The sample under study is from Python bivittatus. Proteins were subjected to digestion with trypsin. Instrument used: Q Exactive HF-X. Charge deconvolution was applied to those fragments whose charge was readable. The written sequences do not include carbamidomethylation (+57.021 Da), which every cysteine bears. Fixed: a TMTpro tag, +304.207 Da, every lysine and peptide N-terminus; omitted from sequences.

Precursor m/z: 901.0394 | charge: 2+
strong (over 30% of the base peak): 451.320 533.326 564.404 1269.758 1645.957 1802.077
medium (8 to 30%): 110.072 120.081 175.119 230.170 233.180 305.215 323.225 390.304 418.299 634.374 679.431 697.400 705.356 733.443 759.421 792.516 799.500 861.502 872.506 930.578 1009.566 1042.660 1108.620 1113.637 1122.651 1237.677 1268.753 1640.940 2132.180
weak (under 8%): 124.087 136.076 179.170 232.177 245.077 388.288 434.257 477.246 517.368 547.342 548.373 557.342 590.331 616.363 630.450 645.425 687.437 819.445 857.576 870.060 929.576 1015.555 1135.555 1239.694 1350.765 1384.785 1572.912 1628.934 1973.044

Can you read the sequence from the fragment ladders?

The uncharged mass of the precursor at m/z 901.0394 (2+) is 1800.064 Da.

y series, read from the C-terminus, beginning at water plus a proton (19.018):
y1 451.320: +432.302 = K(+304.21)
y2 564.404: +113.084 = L/I
y3 679.431: +115.027 = D
y4 792.516: +113.085 = L/I
y5 929.576: +137.060 = H
y6 1042.660: +113.084 = L/I
y8 1268.753: +226.093 = a gap, perhaps E + P
From the final y ion to the whole peptide (MH+): 532.32 = a gap, perhaps D + L/I, or E + V, or M + P, after taking off the terminal +304.21

For the b series, read from the N-terminus and start from a proton (1.007):
b1 418.299: +417.292 = L/I with the terminal +304.21
b2 533.326: +115.027 = D
b4 759.421: +226.095 = a gap, perhaps E + P
b5 872.506: +113.085 = L/I
b6 1009.566: +137.060 = H
b7 1122.651: +113.085 = L/I
b8 1237.677: +115.026 = D
b9 1350.765: +113.088 = L/I
From the final b ion to the full peptide (MH+, water subtracted): 432.30 = K(+304.21)

That gives LD{226.095}LHLDLK; these steps do not settle the rest. Each L may be isoleucine.

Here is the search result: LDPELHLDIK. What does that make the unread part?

226.095 Da is PE, whose residues add up to 226.095.
Total: 1800.064 Da calculated, 1800.064 Da from the precursor.

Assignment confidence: 99%
Identified fragments:
533.326 b2
451.320 y1
564.404 y2
305.215 cleaved tag
418.299 b1
679.431 y3
1237.677 b8
792.516 y4
110.072 imm H
872.506 b5
1009.566 b6
759.421 b4
705.356 internal PELHLD
1042.660 y6
390.304 a1
1268.753 y8
1122.651 b7
929.576 y5
1350.765 b9
590.331 internal PELHL
477.246 internal PELH